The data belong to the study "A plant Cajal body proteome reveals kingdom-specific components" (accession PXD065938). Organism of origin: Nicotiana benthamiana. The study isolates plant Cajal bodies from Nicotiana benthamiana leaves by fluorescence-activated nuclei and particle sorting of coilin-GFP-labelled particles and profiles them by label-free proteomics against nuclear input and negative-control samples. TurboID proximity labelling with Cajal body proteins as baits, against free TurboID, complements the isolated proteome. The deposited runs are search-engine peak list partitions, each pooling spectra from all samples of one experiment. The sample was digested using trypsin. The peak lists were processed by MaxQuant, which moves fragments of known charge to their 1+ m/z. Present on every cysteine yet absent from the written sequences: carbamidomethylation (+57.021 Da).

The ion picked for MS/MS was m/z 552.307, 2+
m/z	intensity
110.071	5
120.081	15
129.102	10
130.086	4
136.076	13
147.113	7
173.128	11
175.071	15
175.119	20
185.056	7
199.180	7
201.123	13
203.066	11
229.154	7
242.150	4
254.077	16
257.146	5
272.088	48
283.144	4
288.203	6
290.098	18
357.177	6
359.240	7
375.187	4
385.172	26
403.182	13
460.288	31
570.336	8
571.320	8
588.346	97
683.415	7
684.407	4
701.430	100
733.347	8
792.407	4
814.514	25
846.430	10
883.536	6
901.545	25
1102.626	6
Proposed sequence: DSSLIQTALR, probability 99%
Modifications: none
Elemental formula: C46H82N14O17
Calculated monoisotopic mass: 1102.5982 Da
Intensity explained: 80%
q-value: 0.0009
Peptide ends: one end was not made by the enzyme
Ion assignments:
701.43 y6
588.35 y5
272.09 b3-H2O
460.29 y4
385.17 b4-H2O
814.51 y7
901.55 y8
175.12 y1
290.10 b3
175.07 a2
201.12 SL internal
403.18 b4
173.13 SL-CO internal
203.07 b2
571.32 y5-NH3
570.34 y5-H2O
359.24 y3
185.06 b2-H2O
683.42 y6-H2O
288.20 y2
883.54 y8-H2O
684.41 y6-NH3
375.19 a4
242.15 IQ internal